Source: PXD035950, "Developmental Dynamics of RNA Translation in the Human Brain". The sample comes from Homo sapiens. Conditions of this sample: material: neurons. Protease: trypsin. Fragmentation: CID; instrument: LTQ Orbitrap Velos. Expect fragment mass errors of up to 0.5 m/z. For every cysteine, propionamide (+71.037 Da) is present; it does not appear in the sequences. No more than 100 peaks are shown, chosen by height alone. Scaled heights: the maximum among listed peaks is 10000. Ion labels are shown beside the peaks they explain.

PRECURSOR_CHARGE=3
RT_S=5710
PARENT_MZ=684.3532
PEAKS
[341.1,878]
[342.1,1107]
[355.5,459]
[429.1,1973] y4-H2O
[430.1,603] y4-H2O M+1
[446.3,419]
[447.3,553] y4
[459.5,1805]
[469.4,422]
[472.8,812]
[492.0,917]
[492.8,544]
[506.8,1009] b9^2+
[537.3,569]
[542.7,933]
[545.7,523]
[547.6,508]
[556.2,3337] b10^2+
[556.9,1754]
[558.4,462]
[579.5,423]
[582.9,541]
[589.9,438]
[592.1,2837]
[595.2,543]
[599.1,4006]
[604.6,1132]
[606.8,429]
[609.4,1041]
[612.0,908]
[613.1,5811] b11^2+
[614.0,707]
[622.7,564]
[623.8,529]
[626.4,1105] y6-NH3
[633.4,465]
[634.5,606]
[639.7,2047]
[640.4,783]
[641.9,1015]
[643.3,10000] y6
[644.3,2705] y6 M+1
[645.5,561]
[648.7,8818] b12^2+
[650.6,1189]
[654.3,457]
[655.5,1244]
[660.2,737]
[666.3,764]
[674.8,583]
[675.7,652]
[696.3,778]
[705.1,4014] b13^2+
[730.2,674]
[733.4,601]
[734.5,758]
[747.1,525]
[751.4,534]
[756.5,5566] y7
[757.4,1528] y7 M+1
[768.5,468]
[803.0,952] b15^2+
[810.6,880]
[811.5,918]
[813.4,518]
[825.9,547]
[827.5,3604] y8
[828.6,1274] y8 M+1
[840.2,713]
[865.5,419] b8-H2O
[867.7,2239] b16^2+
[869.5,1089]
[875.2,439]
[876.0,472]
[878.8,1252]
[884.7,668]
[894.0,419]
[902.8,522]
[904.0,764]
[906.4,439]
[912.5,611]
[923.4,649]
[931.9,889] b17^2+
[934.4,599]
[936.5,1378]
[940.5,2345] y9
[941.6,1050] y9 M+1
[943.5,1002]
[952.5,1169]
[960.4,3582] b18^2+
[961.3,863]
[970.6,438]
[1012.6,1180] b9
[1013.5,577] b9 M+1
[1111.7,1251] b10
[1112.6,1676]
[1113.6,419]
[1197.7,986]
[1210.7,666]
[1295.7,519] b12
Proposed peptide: SVHPYEVAEVIALPVEQGN [secure]
Mods: none; Precursor mass error: +0.3 ppm; Explained intensity: 52%; Cleavages seen: 9 of 18; Source protein: Protein CutA (CUTA, O60888); Protein positions: 139-157; Order not fixed by the main ion series: S1-E9, P14-V15